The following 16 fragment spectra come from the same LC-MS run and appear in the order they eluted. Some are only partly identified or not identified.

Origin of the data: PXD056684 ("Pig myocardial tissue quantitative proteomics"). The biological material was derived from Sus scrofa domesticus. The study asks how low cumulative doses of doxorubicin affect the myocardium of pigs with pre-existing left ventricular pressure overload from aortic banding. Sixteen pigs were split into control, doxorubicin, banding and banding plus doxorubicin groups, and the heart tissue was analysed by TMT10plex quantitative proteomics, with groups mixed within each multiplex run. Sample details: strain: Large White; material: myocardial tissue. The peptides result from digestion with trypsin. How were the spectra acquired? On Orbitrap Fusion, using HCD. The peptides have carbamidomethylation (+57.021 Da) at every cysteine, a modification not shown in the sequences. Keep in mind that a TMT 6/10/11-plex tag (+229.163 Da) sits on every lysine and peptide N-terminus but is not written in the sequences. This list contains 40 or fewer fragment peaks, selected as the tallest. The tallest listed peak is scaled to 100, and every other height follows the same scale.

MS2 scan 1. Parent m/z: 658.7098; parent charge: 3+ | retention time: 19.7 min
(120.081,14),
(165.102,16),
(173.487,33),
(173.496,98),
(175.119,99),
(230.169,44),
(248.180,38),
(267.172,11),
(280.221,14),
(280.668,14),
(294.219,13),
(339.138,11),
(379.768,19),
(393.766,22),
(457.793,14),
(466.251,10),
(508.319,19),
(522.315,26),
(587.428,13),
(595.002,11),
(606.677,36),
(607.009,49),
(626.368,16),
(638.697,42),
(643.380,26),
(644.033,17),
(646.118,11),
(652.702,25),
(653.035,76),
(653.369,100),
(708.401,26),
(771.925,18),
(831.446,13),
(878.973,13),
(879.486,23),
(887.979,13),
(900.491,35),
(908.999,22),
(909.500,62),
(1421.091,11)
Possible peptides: {"KAQQELEEQTRR": 0.99}
Modified residues: only the fixed ones
Formula: C77[13C]8H146N24[15N]2O27
Calculated mass: 1973.1060 Da
Share of listed intensity explained: 46%
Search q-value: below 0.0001
Neutral mass: 1973.108 Da
Fragment ions:
175.119 → y(1)
230.169 → whole tag
280.668 → y(4)^2
294.219 → b(1)^2
393.766 → b(3)^2
457.793 → b(4)^2
466.251 → y(7)^2
522.315 → b(5)^2
587.428 → b(1)
643.380 → b(7)^2
652.702 → parent-H2O^3
653.035 → parent-NH3^3
653.369 → parent-NH3^3 M+1
771.925 → b(9)^2
900.491 → b(11)^2

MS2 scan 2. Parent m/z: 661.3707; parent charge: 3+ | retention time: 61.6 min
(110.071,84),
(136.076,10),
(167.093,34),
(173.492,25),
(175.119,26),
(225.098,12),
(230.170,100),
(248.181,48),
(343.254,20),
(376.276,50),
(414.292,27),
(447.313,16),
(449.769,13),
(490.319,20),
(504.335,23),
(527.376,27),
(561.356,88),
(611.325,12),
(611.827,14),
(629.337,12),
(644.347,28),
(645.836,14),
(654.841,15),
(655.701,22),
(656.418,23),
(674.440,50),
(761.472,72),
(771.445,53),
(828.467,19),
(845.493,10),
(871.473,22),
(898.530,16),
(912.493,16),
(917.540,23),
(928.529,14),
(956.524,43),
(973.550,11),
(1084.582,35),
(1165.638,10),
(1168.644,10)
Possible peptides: {"IAIEDGQQHSLGGAK": 0.99}
Modified residues: only the fixed ones
Formula: C80[13C]8H146N22[15N]2O27
Calculated mass: 1981.0998 Da
Share of listed intensity explained: 74%
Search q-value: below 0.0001
Neutral mass: 1981.090 Da
Fragment ions:
110.071 → imm H
225.098 → HS internal
230.170 → whole tag
343.254 → b(1)
376.276 → y(1)
414.292 → b(2)
447.313 → y(2)
449.769 → y(7)^2
504.335 → y(3)
527.376 → b(3)
561.356 → y(4)
611.325 → b(9)^2
611.827 → b(9)^2 M+1
645.836 → b(10)-H2O^2
654.841 → b(10)^2
655.701 → parent-NH3^3
656.418 → b(4)
674.440 → y(5)
761.472 → y(6)
771.445 → b(5)
828.467 → b(6)
898.530 → y(7)
928.529 → a(7)
956.524 → b(7)
1084.582 → b(8)

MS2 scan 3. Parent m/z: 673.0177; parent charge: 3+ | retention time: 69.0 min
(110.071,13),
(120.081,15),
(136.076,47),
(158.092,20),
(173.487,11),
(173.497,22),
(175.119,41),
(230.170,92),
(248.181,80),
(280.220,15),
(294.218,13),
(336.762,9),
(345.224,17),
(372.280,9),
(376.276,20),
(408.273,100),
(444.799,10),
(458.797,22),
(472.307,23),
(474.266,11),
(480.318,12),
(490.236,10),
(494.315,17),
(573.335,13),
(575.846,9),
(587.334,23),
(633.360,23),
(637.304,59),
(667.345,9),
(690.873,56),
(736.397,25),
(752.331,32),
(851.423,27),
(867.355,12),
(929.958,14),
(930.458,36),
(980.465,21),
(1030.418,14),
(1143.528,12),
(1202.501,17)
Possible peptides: {"KLDTAYDDFGNSGR": 0.99}
Modified residues: only the fixed ones
Formula: C82[13C]8H139N21[15N]2O29
Calculated mass: 2016.0318 Da
Share of listed intensity explained: 59%
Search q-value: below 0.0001
Neutral mass: 2016.031 Da
Fragment ions:
120.081 → imm F
136.076 → imm Y
158.092 → y(1)-NH3
175.119 → y(1)
230.170 → whole tag
294.218 → b(1)^2
408.273 → b(3)^2
458.797 → b(4)^2
490.236 → y(5)
494.315 → b(5)^2
575.846 → b(6)^2
633.360 → b(7)^2
637.304 → y(6)
667.345 → parent-NH3^3
690.873 → b(8)^2
752.331 → y(7)
867.355 → y(8)
1030.418 → y(9)
1202.501 → y(11)

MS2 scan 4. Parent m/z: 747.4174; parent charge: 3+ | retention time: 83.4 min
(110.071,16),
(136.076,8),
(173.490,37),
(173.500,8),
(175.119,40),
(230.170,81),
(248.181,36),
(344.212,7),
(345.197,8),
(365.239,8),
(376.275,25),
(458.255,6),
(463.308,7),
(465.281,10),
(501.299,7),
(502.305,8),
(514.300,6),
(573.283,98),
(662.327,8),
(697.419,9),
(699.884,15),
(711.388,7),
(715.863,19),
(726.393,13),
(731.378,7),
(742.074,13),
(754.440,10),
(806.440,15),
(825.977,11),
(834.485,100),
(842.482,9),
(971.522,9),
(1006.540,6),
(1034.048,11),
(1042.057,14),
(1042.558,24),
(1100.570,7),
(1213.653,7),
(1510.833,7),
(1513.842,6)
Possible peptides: {"NNDPKLEEVNLNNIR": 0.99}
Modified residues: only the fixed ones
Formula: C90[13C]8H164N26[15N]2O31
Calculated mass: 2239.2326 Da
Share of listed intensity explained: 57%
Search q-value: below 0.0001
Neutral mass: 2239.230 Da
Fragment ions:
175.119 → y(1)
230.170 → whole tag
344.212 → b(1)
458.255 → b(2)
514.300 → b(5)^2
573.283 → b(3)
699.884 → b(8)^2
726.393 → y(6)-NH3
806.440 → b(10)^2
825.977 → y(12)-NH3^2
834.485 → y(12)^2
842.482 → y(7)
971.522 → y(8)
1100.570 → y(9)
1213.653 → y(10)

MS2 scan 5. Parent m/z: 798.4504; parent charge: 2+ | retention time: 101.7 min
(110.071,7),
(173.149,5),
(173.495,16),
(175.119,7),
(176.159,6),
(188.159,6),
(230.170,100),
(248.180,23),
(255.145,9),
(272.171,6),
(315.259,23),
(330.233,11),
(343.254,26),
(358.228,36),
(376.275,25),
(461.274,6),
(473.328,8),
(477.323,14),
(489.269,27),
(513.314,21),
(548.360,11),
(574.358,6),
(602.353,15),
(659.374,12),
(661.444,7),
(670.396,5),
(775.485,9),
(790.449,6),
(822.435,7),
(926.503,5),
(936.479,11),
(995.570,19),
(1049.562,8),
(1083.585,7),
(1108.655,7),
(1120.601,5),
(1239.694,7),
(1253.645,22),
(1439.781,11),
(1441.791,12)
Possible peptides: {"LPTEAQVDLQPR": 0.90}
Modified residues: only the fixed ones
Formula: C67[13C]4H119N18[15N]O22
Calculated mass: 1594.8882 Da
Share of listed intensity explained: 40%
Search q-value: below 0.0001
Neutral mass: 1594.886 Da
Fragment ions:
175.119 → y(1)
230.170 → whole tag
255.145 → y(2)-NH3
272.171 → y(2)
315.259 → a(1)
343.254 → b(1)
513.314 → y(4)
670.396 → b(4)
926.503 → y(8)
1083.585 → b(8)
1253.645 → y(11)
Probable second peptide in the scan: QMIGYNLATK (2+), giving y(1) 376.275, y(2) 477.323, b(2) 489.269, y(3) 548.360, b(3) 602.353, b(4) 659.374, y(4) 661.444, y(5) 775.485, b(5) 822.435, b(6) 936.479, y(7) 995.570, b(7) 1049.562, y(8) 1108.655, b(8) 1120.601, y(9) 1239.694

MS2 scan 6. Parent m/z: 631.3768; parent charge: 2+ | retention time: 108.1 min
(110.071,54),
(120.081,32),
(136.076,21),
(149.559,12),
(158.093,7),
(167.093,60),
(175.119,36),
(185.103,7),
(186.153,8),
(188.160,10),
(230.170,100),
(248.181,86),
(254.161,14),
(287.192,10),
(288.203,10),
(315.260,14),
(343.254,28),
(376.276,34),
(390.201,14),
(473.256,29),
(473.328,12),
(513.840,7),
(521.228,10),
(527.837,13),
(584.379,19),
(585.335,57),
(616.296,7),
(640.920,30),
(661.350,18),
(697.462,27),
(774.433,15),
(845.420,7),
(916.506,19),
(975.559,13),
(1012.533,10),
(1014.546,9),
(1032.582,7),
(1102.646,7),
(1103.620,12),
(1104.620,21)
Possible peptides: {"GPGYGILSIR": 0.99}
Modified residues: only the fixed ones
Formula: C55[13C]4H97N14[15N]O15
Calculated mass: 1260.7393 Da
Share of listed intensity explained: 28%
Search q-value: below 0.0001
Neutral mass: 1260.739 Da
Fragment ions:
136.076 → imm Y
158.093 → y(1)-NH3
175.119 → y(1)
230.170 → whole tag
287.192 → b(1)
288.203 → y(2)
584.379 → y(5)-NH3
661.350 → b(5)
774.433 → b(6)
975.559 → y(9)

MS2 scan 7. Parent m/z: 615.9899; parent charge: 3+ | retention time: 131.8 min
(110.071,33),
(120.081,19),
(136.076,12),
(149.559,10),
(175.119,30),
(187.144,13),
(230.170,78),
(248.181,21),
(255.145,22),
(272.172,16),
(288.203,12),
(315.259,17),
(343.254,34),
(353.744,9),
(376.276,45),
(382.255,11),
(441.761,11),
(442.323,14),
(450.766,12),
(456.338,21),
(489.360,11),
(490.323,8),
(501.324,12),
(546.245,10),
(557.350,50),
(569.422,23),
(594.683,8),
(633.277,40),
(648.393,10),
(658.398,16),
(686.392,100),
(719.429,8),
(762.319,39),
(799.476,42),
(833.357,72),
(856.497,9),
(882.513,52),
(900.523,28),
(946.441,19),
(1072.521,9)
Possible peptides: {"IVDELTIAESNCPR": 0.99}
Modified residues: only the fixed ones
Formula: C75[13C]4H133N20[15N]O27S
Calculated mass: 1844.9505 Da
Share of listed intensity explained: 67%
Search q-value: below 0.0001
Neutral mass: 1844.948 Da
Fragment ions:
175.119 → y(1)
230.170 → whole tag
255.145 → y(2)-NH3
272.172 → y(2)
315.259 → a(1)
343.254 → b(1)
442.323 → b(2)
546.245 → y(4)
557.350 → b(3)
633.277 → y(5)
658.398 → a(4)
686.392 → b(4)
762.319 → y(6)
799.476 → b(5)
833.357 → y(7)
882.513 → b(6)-H2O
900.523 → b(6)
946.441 → y(8)

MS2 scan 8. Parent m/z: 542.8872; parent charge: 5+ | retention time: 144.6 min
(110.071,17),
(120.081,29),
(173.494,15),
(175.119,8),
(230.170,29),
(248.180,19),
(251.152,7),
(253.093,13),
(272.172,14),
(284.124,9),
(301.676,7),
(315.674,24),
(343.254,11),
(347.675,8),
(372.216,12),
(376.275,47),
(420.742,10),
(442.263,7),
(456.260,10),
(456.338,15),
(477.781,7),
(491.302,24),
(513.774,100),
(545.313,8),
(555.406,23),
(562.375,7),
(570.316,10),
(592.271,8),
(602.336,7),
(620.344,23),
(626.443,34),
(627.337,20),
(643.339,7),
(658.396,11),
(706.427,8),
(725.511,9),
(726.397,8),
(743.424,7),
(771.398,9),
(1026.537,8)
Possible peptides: {"RDELPADLNPLEHDFVEDK": 0.99}
Modified residues: only the fixed ones
Formula: C114[13C]8H190N28[15N]2O39
Calculated mass: 2709.4016 Da
Share of listed intensity explained: 65%
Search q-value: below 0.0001
Neutral mass: 2709.400 Da
Fragment ions:
110.071 → imm H
120.081 → imm F
230.170 → whole tag
251.152 → b(2)^2
253.093 → HD internal
284.124 → PAD internal
315.674 → b(3)^2
372.216 → b(4)^2
376.275 → y(1)
420.742 → b(5)^2
456.260 → b(6)^2
491.302 → y(2)
513.774 → b(7)^2
570.316 → b(8)^2
592.271 → PLEHD internal
602.336 → y(3)-H2O
620.344 → y(3)
627.337 → b(9)^2
726.397 → b(4)-NH3
743.424 → b(4)
1026.537 → b(7)

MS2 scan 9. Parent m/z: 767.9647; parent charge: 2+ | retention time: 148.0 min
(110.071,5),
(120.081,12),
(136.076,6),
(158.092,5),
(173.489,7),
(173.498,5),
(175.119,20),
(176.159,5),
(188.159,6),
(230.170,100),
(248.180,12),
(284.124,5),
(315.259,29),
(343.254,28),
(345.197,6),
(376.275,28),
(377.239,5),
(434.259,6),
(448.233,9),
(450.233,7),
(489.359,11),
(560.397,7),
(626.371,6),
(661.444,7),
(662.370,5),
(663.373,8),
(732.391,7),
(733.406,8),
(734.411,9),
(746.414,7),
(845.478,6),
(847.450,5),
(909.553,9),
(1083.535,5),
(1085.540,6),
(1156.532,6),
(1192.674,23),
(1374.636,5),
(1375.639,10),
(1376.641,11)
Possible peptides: {"IPADTFTALK": 0.99}
Modified residues: only the fixed ones
Formula: C66[13C]8H121N13[15N]2O19
Calculated mass: 1533.9172 Da
Share of listed intensity explained: 57%
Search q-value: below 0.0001
Neutral mass: 1533.915 Da
Fragment ions:
120.081 → imm F
230.170 → whole tag
284.124 → PAD internal
315.259 → a(1)
343.254 → b(1)
376.275 → y(1)
489.359 → y(2)
560.397 → y(3)
626.371 → b(4)
661.444 → y(4)
909.553 → y(6)
1192.674 → y(9)

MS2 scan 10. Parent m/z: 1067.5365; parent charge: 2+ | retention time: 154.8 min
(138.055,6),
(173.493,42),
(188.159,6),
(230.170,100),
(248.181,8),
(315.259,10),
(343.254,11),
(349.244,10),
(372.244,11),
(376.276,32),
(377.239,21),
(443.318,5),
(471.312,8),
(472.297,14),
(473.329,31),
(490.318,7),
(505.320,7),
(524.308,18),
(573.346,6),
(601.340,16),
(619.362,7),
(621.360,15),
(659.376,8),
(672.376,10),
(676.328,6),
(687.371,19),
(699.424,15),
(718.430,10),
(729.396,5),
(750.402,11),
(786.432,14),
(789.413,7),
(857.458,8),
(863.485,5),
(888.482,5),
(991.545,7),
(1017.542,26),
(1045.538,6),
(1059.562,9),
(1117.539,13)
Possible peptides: {"FFYVSEDPSDVNEK": 0.99}
Modified residues: only the fixed ones
Formula: C92[13C]8H146N18[15N]2O31
Calculated mass: 2133.0672 Da
Share of listed intensity explained: 49%
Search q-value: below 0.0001
Neutral mass: 2133.058 Da
Fragment ions:
230.170 → whole tag
349.244 → a(1)
376.276 → y(1)
377.239 → b(1)
505.320 → y(2)
524.308 → b(2)
619.362 → y(3)
659.376 → a(3)
687.371 → b(3)
718.430 → y(4)
786.432 → b(4)
1017.542 → y(7)
1117.539 → b(7)
Probable second peptide in the scan: LEEAGGATSVQIEMNK (2+), giving b(2) 472.297, y(2) 490.318, b(3) 601.340, y(3) 621.360, b(4) 672.376, b(5) 729.396, y(4) 750.402, b(7) 857.458, y(5) 863.485, y(6) 991.545, b(9) 1045.538

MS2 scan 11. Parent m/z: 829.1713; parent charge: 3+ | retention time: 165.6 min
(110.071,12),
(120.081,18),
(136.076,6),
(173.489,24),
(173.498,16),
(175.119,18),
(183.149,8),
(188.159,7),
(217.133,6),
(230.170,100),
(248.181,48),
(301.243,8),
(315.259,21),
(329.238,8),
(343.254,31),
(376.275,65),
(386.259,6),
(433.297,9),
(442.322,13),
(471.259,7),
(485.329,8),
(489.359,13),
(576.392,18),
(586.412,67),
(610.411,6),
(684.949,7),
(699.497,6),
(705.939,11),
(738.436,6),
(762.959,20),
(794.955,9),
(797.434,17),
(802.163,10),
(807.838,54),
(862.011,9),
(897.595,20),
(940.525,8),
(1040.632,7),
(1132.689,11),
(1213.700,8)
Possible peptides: {"LM(+15.99)ALSNEIKNPTIPLK": 0.90}
Modified residues: oxidation on M2
Formula: C104[13C]12H200N23[15N]3O30S
Calculated mass: 2484.4958 Da
Share of listed intensity explained: 54%
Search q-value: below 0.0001
Neutral mass: 2484.492 Da
Fragment ions:
230.170 → whole tag
315.259 → a(1)
343.254 → b(1)
376.275 → y(1)
489.359 → y(2)
586.412 → y(3)
610.411 → b(4)-CH4SO
684.949 → y(8)^2
699.497 → y(4)
794.955 → b(10)^2
807.838 → parent-CH4SO^3
897.595 → y(6)
940.525 → b(7)-CH4SO

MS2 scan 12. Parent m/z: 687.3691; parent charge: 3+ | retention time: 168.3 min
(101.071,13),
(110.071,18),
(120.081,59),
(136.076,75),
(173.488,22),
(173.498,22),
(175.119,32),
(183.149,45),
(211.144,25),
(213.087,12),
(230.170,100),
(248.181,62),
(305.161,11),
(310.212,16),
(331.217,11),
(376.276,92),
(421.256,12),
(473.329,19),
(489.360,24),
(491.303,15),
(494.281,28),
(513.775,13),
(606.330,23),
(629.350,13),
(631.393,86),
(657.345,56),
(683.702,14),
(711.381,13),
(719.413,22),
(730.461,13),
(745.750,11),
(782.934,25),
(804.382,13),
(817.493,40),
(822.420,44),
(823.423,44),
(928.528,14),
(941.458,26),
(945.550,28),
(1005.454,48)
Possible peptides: {"FSVSGDYQLEDTLK": 0.60}
Neutral mass: 2059.085 Da
Fragment ions:
101.071 → imm Q
120.081 → imm F
136.076 → imm Y
230.170 → whole tag
376.276 → y(1)
489.360 → y(2)
822.420 → b(6)
823.423 → b(6) M+1
Probable second peptide in the scan: TYYM(+15.99)SGGLQSVPIVFR (3+), giving y(1) 175.119, y(3) 421.256, b(2) 494.281, y(5) 631.393, b(3) 657.345, y(6) 730.461, b(4) 804.382, y(7) 817.493, y(8) 945.550, b(7) 1005.454

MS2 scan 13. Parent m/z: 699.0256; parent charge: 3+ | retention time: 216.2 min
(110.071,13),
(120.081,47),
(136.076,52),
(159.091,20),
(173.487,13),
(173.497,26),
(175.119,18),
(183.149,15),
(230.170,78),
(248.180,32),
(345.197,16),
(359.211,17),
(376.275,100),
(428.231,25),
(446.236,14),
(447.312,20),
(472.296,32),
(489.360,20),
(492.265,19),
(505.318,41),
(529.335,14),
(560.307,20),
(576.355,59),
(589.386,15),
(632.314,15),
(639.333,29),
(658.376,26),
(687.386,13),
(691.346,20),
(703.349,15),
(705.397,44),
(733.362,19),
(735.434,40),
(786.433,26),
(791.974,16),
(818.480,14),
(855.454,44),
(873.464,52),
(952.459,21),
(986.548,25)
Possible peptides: {"DFFPSEPLTVTWSPSR": 0.99}
Modified residues: only the fixed ones
Formula: C95[13C]4H144N21[15N]O28
Calculated mass: 2094.0625 Da
Share of listed intensity explained: 26%
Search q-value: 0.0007
Neutral mass: 2094.055 Da
Fragment ions:
120.081 → imm F
159.091 → imm W
175.119 → y(1)
230.170 → whole tag
345.197 → b(1)
446.236 → y(4)
492.265 → b(2)
632.314 → y(5)
639.333 → b(3)
733.362 → y(6)
952.459 → b(6)

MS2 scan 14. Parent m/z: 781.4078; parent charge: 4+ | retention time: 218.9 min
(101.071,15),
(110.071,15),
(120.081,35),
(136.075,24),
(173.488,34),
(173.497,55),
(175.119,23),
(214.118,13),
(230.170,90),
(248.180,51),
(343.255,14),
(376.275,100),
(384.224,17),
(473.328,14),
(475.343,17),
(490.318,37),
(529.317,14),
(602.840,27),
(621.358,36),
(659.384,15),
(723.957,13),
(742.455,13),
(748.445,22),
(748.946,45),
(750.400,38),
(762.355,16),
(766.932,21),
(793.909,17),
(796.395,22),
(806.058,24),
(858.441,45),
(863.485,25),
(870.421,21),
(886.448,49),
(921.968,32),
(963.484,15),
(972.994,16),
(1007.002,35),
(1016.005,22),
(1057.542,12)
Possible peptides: {"ELEEISERLEEAGGASSVQIEM(+15.99)NK": 0.60}
Neutral mass: 3121.602 Da
Fragment ions:
101.071 → imm Q
230.170 → whole tag
376.275 → y(1)
490.318 → y(2)
793.909 → b(11)^2
886.448 → b(14)^2
921.968 → b(15)^2

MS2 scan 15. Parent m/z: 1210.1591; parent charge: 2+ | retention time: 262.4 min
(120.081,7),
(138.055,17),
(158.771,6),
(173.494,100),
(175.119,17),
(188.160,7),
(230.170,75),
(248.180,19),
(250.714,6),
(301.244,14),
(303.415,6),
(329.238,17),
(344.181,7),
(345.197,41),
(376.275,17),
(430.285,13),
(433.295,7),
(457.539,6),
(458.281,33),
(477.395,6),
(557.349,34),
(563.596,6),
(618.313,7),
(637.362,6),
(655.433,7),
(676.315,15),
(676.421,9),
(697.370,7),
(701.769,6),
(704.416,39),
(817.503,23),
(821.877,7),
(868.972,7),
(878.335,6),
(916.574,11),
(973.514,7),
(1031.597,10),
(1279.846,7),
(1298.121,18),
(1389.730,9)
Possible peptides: {"DIVFLVDGSSALGPANFQAIR": 0.90}
Modified residues: only the fixed ones
Formula: C107[13C]4H176N27[15N]O32
Calculated mass: 2418.3110 Da
Share of listed intensity explained: 48%
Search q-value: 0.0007
Neutral mass: 2418.304 Da
Fragment ions:
120.081 → imm F
175.119 → y(1)
230.170 → whole tag
345.197 → b(1)
430.285 → a(2)
458.281 → b(2)
557.349 → b(3)
676.421 → a(4)
704.416 → b(4)
817.503 → b(5)
916.574 → b(6)
973.514 → y(9)
1031.597 → b(7)

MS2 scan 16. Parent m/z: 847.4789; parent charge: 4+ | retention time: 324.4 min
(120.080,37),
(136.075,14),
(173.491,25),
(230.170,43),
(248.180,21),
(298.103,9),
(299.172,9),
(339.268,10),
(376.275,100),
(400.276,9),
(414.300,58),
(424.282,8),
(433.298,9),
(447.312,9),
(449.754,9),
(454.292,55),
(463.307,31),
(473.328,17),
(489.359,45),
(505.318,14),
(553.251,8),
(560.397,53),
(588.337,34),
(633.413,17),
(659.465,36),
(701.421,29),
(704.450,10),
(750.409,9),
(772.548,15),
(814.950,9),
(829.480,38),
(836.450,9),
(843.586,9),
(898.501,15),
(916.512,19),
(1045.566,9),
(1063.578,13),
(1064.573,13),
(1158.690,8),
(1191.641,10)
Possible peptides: {"VAGMLQSFQGNDVAAIAGGLVDAEALVALK": 0.90}
Modified residues: only the fixed ones
Formula: C145[13C]8H254N36[15N]2O45S
Calculated mass: 3385.8685 Da
Share of listed intensity explained: 61%
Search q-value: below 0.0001
Neutral mass: 3385.886 Da
Fragment ions:
120.080 → imm F
230.170 → whole tag
299.172 → IAGG internal
376.275 → y(1)
400.276 → b(2)
489.359 → y(2)
560.397 → y(3)
588.337 → b(4)
659.465 → y(4)
701.421 → b(5)
772.548 → y(5)
829.480 → b(6)
843.586 → y(6)
898.501 → b(7)-H2O
916.512 → b(7)
1045.566 → b(8)-H2O
1063.578 → b(8)
1064.573 → b(8) M+1
1158.690 → y(9)
1191.641 → b(9)